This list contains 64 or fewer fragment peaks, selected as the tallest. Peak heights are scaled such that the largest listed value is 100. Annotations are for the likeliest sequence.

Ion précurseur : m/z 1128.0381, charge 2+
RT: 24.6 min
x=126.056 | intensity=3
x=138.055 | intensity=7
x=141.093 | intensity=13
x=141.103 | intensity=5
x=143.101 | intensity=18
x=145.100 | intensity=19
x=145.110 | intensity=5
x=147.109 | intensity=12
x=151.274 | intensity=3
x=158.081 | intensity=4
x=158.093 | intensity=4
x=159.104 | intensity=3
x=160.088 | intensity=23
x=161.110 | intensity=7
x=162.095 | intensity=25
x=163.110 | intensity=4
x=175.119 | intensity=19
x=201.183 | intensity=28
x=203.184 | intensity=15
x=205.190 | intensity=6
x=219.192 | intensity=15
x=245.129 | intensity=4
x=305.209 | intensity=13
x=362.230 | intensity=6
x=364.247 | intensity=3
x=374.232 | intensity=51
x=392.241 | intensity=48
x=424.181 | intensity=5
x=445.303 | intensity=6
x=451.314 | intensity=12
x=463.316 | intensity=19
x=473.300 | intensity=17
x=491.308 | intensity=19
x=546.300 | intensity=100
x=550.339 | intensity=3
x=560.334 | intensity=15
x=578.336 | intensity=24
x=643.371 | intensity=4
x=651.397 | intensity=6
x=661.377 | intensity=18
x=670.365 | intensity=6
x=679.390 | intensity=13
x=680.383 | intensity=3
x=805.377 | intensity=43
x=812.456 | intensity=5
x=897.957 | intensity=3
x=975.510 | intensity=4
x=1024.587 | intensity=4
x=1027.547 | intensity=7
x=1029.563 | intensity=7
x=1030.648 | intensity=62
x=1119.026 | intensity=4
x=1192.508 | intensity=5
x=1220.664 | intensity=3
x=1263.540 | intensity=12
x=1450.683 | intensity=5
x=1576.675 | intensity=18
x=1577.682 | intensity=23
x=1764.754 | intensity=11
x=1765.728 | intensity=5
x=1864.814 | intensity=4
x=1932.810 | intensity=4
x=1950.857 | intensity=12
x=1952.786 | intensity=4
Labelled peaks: y1 = 175.12, y6 = 546.30, y9 = 805.38, y13 = 1192.51, y14 = 1263.54, y17 = 1576.68, y19 = 1764.75, b1 = 392.24, b2 = 491.31, b3 = 578.34, b4 = 679.39, b12 = 1450.68, y1-NH3 = 158.09, y2-NH3 = 245.13, b2-H2O = 473.30, b3-H2O = 560.33, b4-H2O = 661.38, b14-NH3 = 1577.68, a1 = 364.25, a2 = 463.32, a3 = 550.34, a4 = 651.40, precursor-H2O^2 = 1119.03, tag ion = 305.21
Proposed peptides:
1) [+304.2054]-SVSTPSEAGSQDSGDGAVGSR	90%
Modifications: an iTRAQ 8-plex tag on the N-terminus
Cleavages seen: 9 of 20
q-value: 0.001
Protein's organism: Homo sapiens
Order not fixed by the main ion series: P5-E7, G9-D12, S13-D15, G16-S20

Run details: The sample originates from Homo sapiens. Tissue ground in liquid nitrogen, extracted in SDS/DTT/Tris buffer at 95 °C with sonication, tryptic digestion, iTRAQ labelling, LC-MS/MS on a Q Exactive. The sample: material: uterosacral ligament connective tissue. Protein digestion was performed with trypsin. The spectra were recorded on Q Exactive.